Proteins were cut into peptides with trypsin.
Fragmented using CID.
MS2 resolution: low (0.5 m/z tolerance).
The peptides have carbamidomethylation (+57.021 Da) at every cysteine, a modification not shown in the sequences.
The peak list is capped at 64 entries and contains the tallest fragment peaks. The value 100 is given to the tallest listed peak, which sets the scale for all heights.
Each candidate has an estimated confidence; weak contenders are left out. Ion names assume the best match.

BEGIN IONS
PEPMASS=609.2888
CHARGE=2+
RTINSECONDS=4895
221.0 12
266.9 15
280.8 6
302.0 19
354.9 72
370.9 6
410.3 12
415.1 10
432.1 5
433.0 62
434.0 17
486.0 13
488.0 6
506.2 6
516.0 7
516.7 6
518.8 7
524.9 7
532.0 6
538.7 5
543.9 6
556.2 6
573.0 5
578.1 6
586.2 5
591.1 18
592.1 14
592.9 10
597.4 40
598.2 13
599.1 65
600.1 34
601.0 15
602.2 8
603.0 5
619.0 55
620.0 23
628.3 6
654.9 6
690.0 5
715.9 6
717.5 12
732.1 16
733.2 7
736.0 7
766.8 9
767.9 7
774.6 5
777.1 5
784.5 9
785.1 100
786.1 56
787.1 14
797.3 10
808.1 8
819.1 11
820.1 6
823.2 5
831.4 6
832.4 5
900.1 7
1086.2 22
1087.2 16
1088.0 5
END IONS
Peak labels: 433.0 [y4], 619.0 [y5 +W], 732.1 [y6 +L], 486.0 [b4], 599.1 [b5 +L], 785.1 [b6 +W], 900.1 [b7 +D], 1086.2 [b9 +GE], 415.1 [y4-H2O], 434.0 [y4 13C], 620.0 [y5 13C], 733.2 [y6 13C], 786.1 [b6 13C], 1087.2 [b9 13C]
Likeliest peptide: NLEELWDGEI (confident, 99%)
Chemical formula: C54H80N12O20; Error: +1.5 ppm; Matched intensity: 47%; Cleavages seen: 5 of 9; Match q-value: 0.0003; Precursor neutral mass: 1216.563 Da; Order not fixed by the main ion series: N1-E4, G8-E9